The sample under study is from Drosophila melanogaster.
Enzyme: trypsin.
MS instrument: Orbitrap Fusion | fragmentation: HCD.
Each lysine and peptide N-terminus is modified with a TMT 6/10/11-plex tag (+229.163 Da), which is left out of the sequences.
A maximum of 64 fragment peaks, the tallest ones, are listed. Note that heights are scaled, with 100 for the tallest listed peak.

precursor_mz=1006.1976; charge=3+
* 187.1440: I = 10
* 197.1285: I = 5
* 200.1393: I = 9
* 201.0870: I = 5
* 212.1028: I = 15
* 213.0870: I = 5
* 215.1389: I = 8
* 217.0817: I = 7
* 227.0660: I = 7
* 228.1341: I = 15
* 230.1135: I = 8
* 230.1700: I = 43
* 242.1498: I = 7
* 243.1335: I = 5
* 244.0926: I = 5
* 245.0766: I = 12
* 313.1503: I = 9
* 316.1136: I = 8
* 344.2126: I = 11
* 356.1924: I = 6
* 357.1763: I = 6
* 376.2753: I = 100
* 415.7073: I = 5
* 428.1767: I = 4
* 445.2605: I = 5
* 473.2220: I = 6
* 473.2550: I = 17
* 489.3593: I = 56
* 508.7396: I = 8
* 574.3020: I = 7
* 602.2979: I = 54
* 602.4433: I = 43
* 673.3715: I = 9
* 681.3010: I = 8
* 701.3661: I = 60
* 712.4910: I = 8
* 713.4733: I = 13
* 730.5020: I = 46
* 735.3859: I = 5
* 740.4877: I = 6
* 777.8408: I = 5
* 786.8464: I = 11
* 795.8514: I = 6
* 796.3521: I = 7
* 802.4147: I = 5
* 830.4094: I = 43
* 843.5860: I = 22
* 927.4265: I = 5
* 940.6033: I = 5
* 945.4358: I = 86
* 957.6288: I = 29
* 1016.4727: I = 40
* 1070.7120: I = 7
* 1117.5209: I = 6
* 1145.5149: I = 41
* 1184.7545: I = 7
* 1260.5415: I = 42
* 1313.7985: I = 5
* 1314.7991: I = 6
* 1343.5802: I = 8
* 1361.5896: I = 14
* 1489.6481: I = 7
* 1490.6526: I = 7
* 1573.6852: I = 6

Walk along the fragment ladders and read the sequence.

Precursor m/z = 1006.1976, charge = 3+, neutral mass = 3015.571 Da.

Starting from water plus a proton (19.018), the y series reads from the C-terminus:
y1 376.2753: +357.2575 = K(+229.16)
y2 489.3593: +113.0840 = L/I
y3 602.4433: +113.0840 = L/I
y4 730.5020: +128.0587 = Q
y5 843.5860: +113.0840 = L/I
y6 957.6288: +114.0428 = N
y7 1070.7120: +113.0832 = L/I
y8 1184.7545: +114.0425 = N
y9 1313.7985: +129.0440 = E
Last y ion to MH+: 1702.78 = residues not identified by this step

b series | from N-terminus | start H+ (1.007):
b1 344.2126: +343.2053 = N with the terminal +229.16
b2 473.2550: +129.0424 = E
b3 602.2979: +129.0429 = E
b4 701.3661: +99.0682 = V
b5 830.4094: +129.0433 = E
b6 945.4358: +115.0264 = D
b7 1016.4727: +71.0369 = A
b8 1145.5149: +129.0422 = E
b9 1260.5415: +115.0266 = D
b10 1361.5896: +101.0481 = T
b11 1489.6481: +128.0585 = Q

Given the precursor mass, the b ion at 1489.6481 and the y ion at 1313.7985 break bonds that are 214.14 apart: a gap that fits L/I + T (order open)

So far the sequence reads NEEVEDAEDTQ(214.14 Da)ENLNLQLLK, with masses in place of the unread parts. Each L may be isoleucine.

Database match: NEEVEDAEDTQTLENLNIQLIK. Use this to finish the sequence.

TL weighs 214.132, for the gap of 214.14.
Its calculated mass is 3015.565 Da, and the precursor gives 3015.571.

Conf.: very strong, 99%
Explained peaks: 187.1440 (int. TL-28); 197.1285 (int. TL-18); 200.1393 (int. NL-28); 201.0870 (int. AE); 212.1028 (int. TQ-18); 215.1389 (int. TL); 217.0817 (int. DT); 227.0660 (int. ED-18); 228.1341 (int. NL); 230.1135 (int. TQ); 230.1700 (cleaved tag); 242.1498 (int. IQ); 243.1335 (int. LE); 244.0926 (int. EN); 245.0766 (int. ED); 316.1136 (int. EDA); 344.2126 (b_1); 356.1924 (int. NIQ); 357.1763 (int. LEN); 376.2753 (y_1); 445.2605 (a_2); 473.2550 (b_2); 489.3593 (y_2); 574.3020 (a_3); 602.2979 (b_3); 602.4433 (y_3); 673.3715 (a_4); 701.3661 (b_4); 712.4910 (y_4-18); 713.4733 (y_4-17); 730.5020 (y_4); 802.4147 (a_5); 830.4094 (b_5); 843.5860 (y_5); 927.4265 (b_6-18); 940.6033 (y_6-17); 945.4358 (b_6); 957.6288 (y_6); 1016.4727 (b_7); 1070.7120 (y_7); 1117.5209 (a_8); 1145.5149 (b_8); 1184.7545 (y_8); 1260.5415 (b_9); 1313.7985 (y_9); 1314.7991 (y_9 iso1); 1343.5802 (b_10-18); 1361.5896 (b_10); 1489.6481 (b_11); 1490.6526 (b_11 iso1)